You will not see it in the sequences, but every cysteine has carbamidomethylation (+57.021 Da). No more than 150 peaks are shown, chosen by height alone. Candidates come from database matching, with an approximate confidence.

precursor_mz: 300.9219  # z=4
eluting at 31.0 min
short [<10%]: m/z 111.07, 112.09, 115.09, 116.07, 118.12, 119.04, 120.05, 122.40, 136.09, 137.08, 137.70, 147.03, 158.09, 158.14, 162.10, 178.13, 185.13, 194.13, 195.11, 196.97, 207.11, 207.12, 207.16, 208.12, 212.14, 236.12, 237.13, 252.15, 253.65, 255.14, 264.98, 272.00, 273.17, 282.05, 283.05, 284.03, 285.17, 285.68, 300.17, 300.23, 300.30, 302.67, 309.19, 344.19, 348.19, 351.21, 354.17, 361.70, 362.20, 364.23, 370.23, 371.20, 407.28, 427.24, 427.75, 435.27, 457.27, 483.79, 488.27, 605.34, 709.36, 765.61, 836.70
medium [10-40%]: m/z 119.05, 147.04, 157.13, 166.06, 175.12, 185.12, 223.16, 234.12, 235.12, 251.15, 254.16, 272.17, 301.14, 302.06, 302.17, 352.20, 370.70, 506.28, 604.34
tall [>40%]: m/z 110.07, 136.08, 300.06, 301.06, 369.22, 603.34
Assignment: YALLHPHPPR [99%]
Chemical formula: C57H85N17O12
Calculated mass: 1199.6564 Da
Precursor error: +1.8 ppm
Intensity explained: 61%
Residues the ladder does not order: Y1-A2
Peak assignments: 175.12: y1, 272.17: y2, 369.22: y3, 185.12: y3++, 506.28: y4, 253.65: y4++, 603.34: y5, 370.70: y6++, 427.24: y7++, 285.17: y7+++, 483.79: y8++, 348.19: b3, 158.09: y1-NH3, 254.16: y2-H2O, 255.14: y2-NH3, 351.21: y3-H2O, 352.20: y3-NH3, 207.11: a2, 157.13: int AL-CO, 185.13: int AL, 195.11: int PP, 207.12: int HP-CO, 223.16: int LH-CO, 235.12: int HP, 251.15: int LH, 364.23: int LLH, 110.07: immonium H, 112.09: immonium R-NH3, 136.08: immonium Y, 111.07: immonium H M+1, 137.08: immonium Y M+1, 158.14: int AL-CO M+1, 208.12: a2 M+1, 236.12: int HP M+1, 252.15: int LH M+1, 273.17: y2 M+1, 370.23: y3 M+1, 371.20: y6++ M+1, 427.75: y7++ M+1, 604.34: y5 M+1, 605.34: y5 M+2

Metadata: The sample material stems from Homo sapiens. Spectra were acquired by HCD fragmentation.